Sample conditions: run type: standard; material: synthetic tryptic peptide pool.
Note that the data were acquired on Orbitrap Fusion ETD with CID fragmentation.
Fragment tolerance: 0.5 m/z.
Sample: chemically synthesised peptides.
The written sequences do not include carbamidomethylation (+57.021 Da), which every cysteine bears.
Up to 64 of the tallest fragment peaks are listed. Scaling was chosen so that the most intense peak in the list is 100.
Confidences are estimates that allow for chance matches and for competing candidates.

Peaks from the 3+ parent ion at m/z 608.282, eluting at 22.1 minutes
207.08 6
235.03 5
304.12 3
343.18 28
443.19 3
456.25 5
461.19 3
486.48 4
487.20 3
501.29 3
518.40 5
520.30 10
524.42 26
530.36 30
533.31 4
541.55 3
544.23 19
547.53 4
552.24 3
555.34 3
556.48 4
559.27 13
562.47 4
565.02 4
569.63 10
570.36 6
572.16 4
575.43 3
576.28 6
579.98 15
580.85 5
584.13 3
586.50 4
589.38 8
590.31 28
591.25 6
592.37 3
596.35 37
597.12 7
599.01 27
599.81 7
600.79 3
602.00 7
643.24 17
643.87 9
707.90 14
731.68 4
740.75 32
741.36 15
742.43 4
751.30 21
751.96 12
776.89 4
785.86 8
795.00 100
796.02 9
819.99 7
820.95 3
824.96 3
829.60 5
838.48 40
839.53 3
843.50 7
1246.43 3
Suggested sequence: FSSSEFVQHRCDPAR - very high, 99%
Elemental formula: C77H115N25O25S | Explained intensity: 51% | Cleavages seen: 8 of 14 | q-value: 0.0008 | Termini: one end was not made by the enzyme | Residues whose order the peaks leave open: V7-D12, P13-A14
Peak labels:
207.08 6 a2
235.03 5 b2
304.12 3 b3-H2O
343.18 28 y3
443.19 3 ?
456.25 5 ?
461.19 3 ?
486.48 4 ?
487.20 3 ?
501.29 3 ?
518.40 5 ?
520.30 10 y8^2 or b5-H2O
524.42 26 y13-H2O^3
530.36 30 y13^3
533.31 4 ?
541.55 3 ?
544.23 19 ?
547.53 4 ?
552.24 3 ?
555.34 3 ?
556.48 4 ?
559.27 13 y14^3
562.47 4 ?
565.02 4 ?
569.63 10 y9^2
570.36 6 ?
572.16 4 ?
575.43 3 ?
576.28 6 ?
579.98 15 ?
580.85 5 ?
584.13 3 ?
586.50 4 ?
589.38 8 ?
590.31 28 ?
591.25 6 ?
592.37 3 ?
596.35 37 ?
597.12 7 ?
599.01 27 ?
599.81 7 ?
600.79 3 ?
602.00 7 ?
643.24 17 y10^2
643.87 9 ?
707.90 14 y11^2
731.68 4 ?
740.75 32 b12^2
741.36 15 ?
742.43 4 ?
751.30 21 y12^2
751.96 12 ?
776.89 4 ?
785.86 8 ?
795.00 100 y13^2
796.02 9 ?
819.99 7 ?
820.95 3 ?
824.96 3 b14^2
829.60 5 ?
838.48 40 y14^2
839.53 3 ?
843.50 7 ?
1246.43 3 ?